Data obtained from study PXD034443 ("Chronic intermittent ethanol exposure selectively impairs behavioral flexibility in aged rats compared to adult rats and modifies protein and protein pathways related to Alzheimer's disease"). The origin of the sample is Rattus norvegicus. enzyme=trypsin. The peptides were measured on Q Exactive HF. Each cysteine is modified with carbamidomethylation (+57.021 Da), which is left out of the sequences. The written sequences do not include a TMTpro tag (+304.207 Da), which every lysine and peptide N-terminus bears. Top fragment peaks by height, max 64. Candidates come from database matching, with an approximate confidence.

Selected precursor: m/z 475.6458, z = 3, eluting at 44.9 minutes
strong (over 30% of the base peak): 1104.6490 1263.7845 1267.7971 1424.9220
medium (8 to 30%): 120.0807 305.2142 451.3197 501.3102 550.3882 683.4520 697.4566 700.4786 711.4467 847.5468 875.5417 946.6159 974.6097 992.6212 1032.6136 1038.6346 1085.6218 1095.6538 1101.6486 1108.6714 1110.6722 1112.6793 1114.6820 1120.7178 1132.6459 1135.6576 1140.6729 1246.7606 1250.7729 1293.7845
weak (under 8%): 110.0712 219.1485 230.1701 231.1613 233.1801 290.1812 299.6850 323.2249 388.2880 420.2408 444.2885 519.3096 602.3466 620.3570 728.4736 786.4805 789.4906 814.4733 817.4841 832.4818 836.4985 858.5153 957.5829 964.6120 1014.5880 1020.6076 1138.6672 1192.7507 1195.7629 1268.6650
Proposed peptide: RGPIFVK
Confidence: 98%
Modifications: only the fixed ones | Share of listed intensity explained: 31% | Cleavages seen: 4 of 6 | Protein: Adenylate cyclase type 3 (Adcy3, P21932) | Residues: 1103-1109 | Organism: Rattus norvegicus
Labelled peaks: y1 (451.3197) | y2 (550.3882) | y3 (697.4566) | y6 (964.6120) | b1 2+ (231.1613) | b4 (728.4736) | b5 (875.5417) | b6 (974.6097) | b2-NH3 (501.3102) | b3-NH3 2+ (299.6850) | b4-NH3 (711.4467) | b5-NH3 (858.5153) | b6-NH3 (957.5829) | a4 (700.4786) | a5 (847.5468) | a6 (946.6159) | precursor (1424.9220) | F immonium (120.0807) | cleaved tag (305.2142)